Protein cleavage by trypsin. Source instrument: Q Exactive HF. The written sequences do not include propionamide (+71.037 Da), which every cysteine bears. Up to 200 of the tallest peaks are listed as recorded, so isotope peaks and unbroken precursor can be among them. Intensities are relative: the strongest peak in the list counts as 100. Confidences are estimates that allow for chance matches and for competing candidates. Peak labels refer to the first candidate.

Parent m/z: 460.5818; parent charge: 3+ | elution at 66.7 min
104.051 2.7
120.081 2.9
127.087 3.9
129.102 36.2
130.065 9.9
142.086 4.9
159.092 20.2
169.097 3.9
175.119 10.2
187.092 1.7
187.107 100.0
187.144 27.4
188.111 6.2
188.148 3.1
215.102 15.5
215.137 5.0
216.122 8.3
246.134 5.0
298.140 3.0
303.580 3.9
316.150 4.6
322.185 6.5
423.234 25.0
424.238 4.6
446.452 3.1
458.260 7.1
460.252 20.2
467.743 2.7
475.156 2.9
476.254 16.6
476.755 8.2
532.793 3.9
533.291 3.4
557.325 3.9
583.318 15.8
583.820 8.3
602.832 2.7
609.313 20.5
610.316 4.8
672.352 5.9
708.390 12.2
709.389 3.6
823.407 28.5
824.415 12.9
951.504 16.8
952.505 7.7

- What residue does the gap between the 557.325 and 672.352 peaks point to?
  That is a gap of 115.027, so it matches aspartate (D) (residue mass 115.027).

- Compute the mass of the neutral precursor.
  It comes to 1378.724 Da, via (m/z − 1.00728) × 3.

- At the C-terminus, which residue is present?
  Arginine (R)

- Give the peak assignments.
  F immonium 120.081, W immonium 159.092, y1 175.119, a2 187.107, internal TL-CO 187.144, a2 M+1 188.111, internal TL-CO M+1 188.148, b2 215.102, internal TL 215.137, b3-H2O 298.140, b3 316.150, y2 322.185, y3 423.234, y3 M+1 424.238, internal TLKD 458.260, y7-NH3++ 467.743, y7++ 476.254, y7++ M+1 476.755, y8++ 532.793, y8++ M+1 533.291, b5 557.325, y9++ 583.318, y9++ M+1 583.820, y4 609.313, y4 M+1 610.316, b6 672.352, y5 708.390, y5 M+1 709.389, y6 823.407, y6 M+1 824.415, y7 951.504, y7 M+1 952.505

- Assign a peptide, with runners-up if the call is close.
  DVTLKDVWTFR
Confidence: 99%
Alternatives: nothing close